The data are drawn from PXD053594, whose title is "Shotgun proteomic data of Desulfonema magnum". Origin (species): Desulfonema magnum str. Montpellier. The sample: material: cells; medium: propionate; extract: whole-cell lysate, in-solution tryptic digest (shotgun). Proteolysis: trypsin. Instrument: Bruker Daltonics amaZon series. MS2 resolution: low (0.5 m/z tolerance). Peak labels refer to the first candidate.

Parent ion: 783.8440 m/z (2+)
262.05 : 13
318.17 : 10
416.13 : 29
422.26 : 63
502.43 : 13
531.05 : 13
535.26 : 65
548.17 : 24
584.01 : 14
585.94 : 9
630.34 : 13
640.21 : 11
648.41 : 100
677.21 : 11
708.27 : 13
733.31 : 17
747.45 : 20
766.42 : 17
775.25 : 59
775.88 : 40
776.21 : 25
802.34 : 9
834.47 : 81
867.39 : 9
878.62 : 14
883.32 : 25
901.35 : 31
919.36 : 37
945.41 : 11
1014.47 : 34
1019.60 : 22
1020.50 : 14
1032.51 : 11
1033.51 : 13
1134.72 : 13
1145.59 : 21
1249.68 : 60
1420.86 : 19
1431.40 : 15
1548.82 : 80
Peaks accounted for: 262.05 (y2), 422.26 (y3), 535.26 (y4), 648.41 (y5), 747.45 (y6), 834.47 (y7), 1019.60 (y9), 1134.72 (y10), 1249.68 (y11), 318.17 (b2), 548.17 (b4), 733.31 (b6), 919.36 (b8), 1032.51 (b9), 1145.59 (b10), 630.34 (y5-H2O), 416.13 (b3-NH3), 802.34 (b7-H2O), 901.35 (b8-H2O), 1014.47 (b9-H2O), 775.25 (prec-H2O^2), 1020.50 (y9 iso1)
Top hit: WMDDGQSVLLC(cam)DK, near certain
Modifications: carbamidomethylation on C11
Formula: C66H103N17O23S2
Calculated mass: 1565.6854 Da
Mass error: -7.6 ppm
Matched intensity: 68%
Cleavages seen: 9 of 12
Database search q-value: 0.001
From protein: AprA (aprA, A6YCU3)
Location: 45-57
Protein's organism: Desulfonema magnum
Residues the ladder does not order: W1-M2, G5-Q6, D12-K13